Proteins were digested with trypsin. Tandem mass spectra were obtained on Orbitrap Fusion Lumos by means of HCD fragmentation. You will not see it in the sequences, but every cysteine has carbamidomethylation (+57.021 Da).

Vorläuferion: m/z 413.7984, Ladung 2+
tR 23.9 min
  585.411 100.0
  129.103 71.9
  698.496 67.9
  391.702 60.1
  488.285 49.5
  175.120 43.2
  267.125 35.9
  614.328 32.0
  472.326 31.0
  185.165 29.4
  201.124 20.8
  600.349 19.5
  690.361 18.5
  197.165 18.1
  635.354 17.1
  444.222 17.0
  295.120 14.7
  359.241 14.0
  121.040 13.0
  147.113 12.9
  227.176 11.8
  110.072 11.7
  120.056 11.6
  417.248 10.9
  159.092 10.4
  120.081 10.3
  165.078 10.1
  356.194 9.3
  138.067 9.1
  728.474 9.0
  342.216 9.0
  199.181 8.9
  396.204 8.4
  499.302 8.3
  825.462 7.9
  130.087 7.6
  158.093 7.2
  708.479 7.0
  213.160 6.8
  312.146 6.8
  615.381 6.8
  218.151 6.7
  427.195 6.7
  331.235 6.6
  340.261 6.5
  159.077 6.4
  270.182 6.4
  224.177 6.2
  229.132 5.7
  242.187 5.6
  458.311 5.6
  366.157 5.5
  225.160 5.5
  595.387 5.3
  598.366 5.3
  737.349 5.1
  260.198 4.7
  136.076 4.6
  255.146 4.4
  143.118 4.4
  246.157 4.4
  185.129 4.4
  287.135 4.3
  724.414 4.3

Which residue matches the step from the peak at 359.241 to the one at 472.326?
A residue mass of 113.084, that of leucine or isoleucine (L/I), matches the observed gap of 113.085.

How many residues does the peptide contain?
7 amino acid residues.

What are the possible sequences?
KLLILAR [0.98]

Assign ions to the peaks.
y1 +R 175.120
y2 +A 246.157
y3 +L 359.241
y4 +I 472.326
y5 +L 585.411
y6 +L 698.496
b2 +KL 242.187
y1-NH3 158.093
y2-NH3 229.132
y3-NH3 342.216
b2-H2O 224.177
b2-NH3 225.160
internal LLI 340.261

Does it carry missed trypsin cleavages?
1 (after K1).

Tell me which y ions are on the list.
y1, y2, y3, y4, y5 and y6.